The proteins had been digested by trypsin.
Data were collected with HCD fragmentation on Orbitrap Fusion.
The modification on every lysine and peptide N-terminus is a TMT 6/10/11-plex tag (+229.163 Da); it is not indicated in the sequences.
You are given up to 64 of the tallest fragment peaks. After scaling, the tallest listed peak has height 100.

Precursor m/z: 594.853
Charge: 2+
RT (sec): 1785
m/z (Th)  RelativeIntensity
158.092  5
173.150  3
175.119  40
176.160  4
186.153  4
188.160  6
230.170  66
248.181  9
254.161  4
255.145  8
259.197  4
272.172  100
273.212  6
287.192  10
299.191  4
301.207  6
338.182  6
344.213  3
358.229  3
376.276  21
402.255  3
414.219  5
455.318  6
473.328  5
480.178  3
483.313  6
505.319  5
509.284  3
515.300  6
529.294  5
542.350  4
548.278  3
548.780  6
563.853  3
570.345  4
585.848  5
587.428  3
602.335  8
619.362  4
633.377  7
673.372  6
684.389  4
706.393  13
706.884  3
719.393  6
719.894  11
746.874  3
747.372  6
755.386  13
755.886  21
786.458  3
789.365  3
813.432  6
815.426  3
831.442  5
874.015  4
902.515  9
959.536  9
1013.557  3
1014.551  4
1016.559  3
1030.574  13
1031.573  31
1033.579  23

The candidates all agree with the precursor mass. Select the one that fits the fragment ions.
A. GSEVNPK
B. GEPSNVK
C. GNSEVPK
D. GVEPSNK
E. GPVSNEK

E, sequence GPVSNEK. b and y ions that find a matching peak: 6 for A, 4 for B, 5 for C, 5 for D and 10 for E.

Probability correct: 0.99
Peak assignments:
230.170: tag ion
259.197: a1
287.192: b1
376.276: y1
455.318: a3
483.313: b3
505.319: y2
542.350: a4
570.345: b4
585.848: parent-H2O²⁺
602.335: y3-NH3
619.362: y3
684.389: b5
706.393: y4
813.432: b6
902.515: y6